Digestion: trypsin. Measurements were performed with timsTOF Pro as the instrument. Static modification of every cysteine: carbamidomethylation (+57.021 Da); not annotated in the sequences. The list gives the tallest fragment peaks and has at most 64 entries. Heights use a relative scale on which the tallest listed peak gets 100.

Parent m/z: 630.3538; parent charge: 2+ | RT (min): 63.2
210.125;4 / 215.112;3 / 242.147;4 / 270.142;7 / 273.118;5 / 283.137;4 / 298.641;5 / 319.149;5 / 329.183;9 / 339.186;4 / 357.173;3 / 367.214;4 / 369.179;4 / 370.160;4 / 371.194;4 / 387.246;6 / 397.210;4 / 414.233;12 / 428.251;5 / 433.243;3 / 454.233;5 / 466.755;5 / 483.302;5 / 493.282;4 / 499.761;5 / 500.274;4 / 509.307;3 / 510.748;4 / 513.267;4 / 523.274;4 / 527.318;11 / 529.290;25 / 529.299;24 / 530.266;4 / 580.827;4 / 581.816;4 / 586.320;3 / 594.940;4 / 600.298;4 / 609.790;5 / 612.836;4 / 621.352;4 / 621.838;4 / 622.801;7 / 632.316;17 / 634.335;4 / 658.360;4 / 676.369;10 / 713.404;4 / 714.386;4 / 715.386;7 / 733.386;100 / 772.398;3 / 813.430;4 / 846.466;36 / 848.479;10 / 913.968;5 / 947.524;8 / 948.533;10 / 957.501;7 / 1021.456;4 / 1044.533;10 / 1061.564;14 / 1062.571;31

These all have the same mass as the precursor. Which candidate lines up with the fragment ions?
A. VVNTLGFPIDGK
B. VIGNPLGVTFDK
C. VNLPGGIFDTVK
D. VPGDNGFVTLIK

Pick A, VVNTLGFPIDGK.

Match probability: 99%
Fragment ions: 329.183: int(NTL); 397.210: b4-NH3; 414.233: b4; 428.251: int(VNTL); 509.307: b5-H2O; 527.318: b5; 529.299: y5; 580.827: y11 2+; 621.352: precursor-H2O 2+; 621.838: precursor-NH3 2+; 658.360: y6-H2O; 676.369: y6; 713.404: b7-H2O; 714.386: b7-NH3; 715.386: y7-H2O; 733.386: y7; 846.466: y8; 947.524: y9; 1044.533: y10-NH3; 1061.564: y10